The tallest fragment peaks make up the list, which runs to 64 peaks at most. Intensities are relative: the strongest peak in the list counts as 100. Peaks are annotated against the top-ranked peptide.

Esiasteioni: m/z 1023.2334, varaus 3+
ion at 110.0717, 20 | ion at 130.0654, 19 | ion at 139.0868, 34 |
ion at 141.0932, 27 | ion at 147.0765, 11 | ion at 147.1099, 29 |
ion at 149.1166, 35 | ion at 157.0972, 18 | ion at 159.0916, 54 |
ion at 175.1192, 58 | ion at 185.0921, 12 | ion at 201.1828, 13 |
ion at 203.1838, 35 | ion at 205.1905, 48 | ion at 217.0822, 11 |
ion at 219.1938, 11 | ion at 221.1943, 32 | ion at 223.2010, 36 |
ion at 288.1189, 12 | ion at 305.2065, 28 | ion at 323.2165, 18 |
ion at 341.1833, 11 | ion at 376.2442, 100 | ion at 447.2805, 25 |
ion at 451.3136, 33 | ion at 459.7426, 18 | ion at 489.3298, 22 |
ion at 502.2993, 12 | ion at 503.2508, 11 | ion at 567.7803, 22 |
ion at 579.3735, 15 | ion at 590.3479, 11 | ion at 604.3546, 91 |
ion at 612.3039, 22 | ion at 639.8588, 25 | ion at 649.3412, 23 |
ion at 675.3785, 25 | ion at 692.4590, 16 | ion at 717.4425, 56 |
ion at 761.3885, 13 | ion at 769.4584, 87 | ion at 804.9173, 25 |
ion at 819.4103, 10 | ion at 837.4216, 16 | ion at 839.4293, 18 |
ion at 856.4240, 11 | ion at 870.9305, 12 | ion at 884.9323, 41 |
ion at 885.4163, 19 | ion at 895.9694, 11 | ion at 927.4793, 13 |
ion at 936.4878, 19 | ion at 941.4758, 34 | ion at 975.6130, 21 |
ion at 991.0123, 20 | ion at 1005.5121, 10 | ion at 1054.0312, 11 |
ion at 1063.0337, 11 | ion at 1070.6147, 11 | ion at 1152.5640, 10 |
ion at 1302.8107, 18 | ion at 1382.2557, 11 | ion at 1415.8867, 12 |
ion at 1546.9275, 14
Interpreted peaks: 175.12: y1 +R, 502.30: y4 +VID, 769.46: y7 +PGI, 1302.81: y9 +TK(+304.21), 1415.89: y10 +I, 1546.93: y11 +M, 376.24: b1 +(+304.21)-A, 447.28: b2 +A, 649.34: b4 +SD, 837.42: b6 +TS, 936.49: b7 +V, 1152.56: b9 +SE, 819.41: b6-H2O, 1005.51: b8-H2O, 288.12: int(SEA)
Peptide: (+304.21)-AASDTSVSEAANIMITK(+304.21)PGIVIDR
Match confidence: 0.99
Next best: none in contention
Monoisotopic mass: 3066.6845 Da
Precursor error: -2.0 ppm
Intensity explained: 27%
Bond coverage: 12 of 23
Source protein: Uncharacterized protein (C7M84_002119, A0A3R7MDS9)
Location: 1533-1556
Observed mass: 3066.678 Da
Order not fixed by the main ion series: S3-D4, T5-S6, S8-E9, A10-I13, T16-K17, P18-I20, V21-D23

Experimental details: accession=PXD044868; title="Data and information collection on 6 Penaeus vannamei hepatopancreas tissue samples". Material from Penaeus vannamei was analysed. Conditions of this sample: material: hepatopancreas; treatment: white spot syndrome virus infection; time: 12 h post infection. Digestion protease: trypsin. Analysis was carried out on Q Exactive HF.